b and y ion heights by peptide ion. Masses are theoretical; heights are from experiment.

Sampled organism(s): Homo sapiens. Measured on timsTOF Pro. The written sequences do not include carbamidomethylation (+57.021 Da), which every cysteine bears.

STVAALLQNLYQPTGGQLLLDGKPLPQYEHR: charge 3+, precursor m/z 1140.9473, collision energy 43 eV
359.193 | 475 b4
430.230 | 302 b5
441.220 | 459 y3
520.270 | 848 y8^2
543.314 | 999 b6
612.828 | 810 y10^2
656.398 | 626 b7
670.341 | 356 y11^2
726.883 | 913 y12^2
783.425 | 313 y13^2
784.456 | 49 b8
829.395 | 519 y6
898.499 | 221 b9
932.507 | 632 y16^2
961.018 | 626 y17^2
1011.542 | 945 y18^2
1011.583 | 416 b10
1039.532 | 167 y8
1060.068 | 502 y19^2
1124.098 | 378 y20^2
1174.647 | 259 b11
1205.629 | 540 y21^2
1224.648 | 481 y10
1262.171 | 302 y22^2
1302.705 | 200 b12
1319.193 | 410 y23^2
1383.222 | 875 y24^2
1439.764 | 443 y25^2
1452.759 | 432 y12
1496.306 | 292 y26^2
1555.332 | 286 b29^2
1616.877 | 335 y29^2

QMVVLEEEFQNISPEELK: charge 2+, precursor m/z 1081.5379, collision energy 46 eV
260.106 | 223 b2
359.175 | 519 b3
458.243 | 614 b4
571.327 | 396 b5
615.335 | 497 y5
700.370 | 441 b6
702.367 | 999 y6
829.412 | 329 b7
929.494 | 363 y8
958.455 | 179 b8
1057.552 | 301 y9
1105.523 | 268 b9
1204.621 | 586 y10
1233.582 | 346 b10
1333.663 | 229 y11
1347.625 | 206 b11
1460.709 | 279 b12
1462.706 | 240 y12
1547.741 | 257 b13
1591.749 | 357 y13

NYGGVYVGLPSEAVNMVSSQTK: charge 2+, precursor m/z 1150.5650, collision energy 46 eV
376.219 | 626 y3
491.225 | 567 b5
550.283 | 601 y5
654.288 | 491 b6
753.357 | 618 b7
780.392 | 669 y7
810.378 | 406 b8
894.435 | 491 y8
923.462 | 999 b9
993.503 | 601 y9
1377.668 | 440 y13
1547.773 | 254 y15

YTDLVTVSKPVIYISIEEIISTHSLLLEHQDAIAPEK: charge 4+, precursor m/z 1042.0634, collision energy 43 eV
373.208 | 827 y3
493.229 | 453 b4
592.298 | 952 b5
628.366 | 312 y6
693.345 | 515 b6
740.408 | 999 b13^2
792.414 | 617 b7
944.992 | 585 y17^2
961.530 | 663 b17^2
1001.534 | 695 y18^2
1026.051 | 531 b18^2
1058.076 | 640 y19^2
1122.597 | 819 y20^2
1137.553 | 367 y10
1187.118 | 445 y21^2
1287.177 | 382 y23^2
1481.792 | 749 y26^2

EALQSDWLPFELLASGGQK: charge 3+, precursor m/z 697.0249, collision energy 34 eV
389.214 | 896 y4
442.230 | 745 b4
476.246 | 555 y5
547.283 | 650 y6
573.811 | 999 y11^2
660.367 | 523 y7
773.452 | 991 y8
830.368 | 270 b7
1049.563 | 555 y10

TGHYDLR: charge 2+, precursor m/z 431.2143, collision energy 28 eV
288.203 | 999 y2
403.230 | 517 y3
566.293 | 677 y4
574.226 | 584 b5
703.352 | 618 y5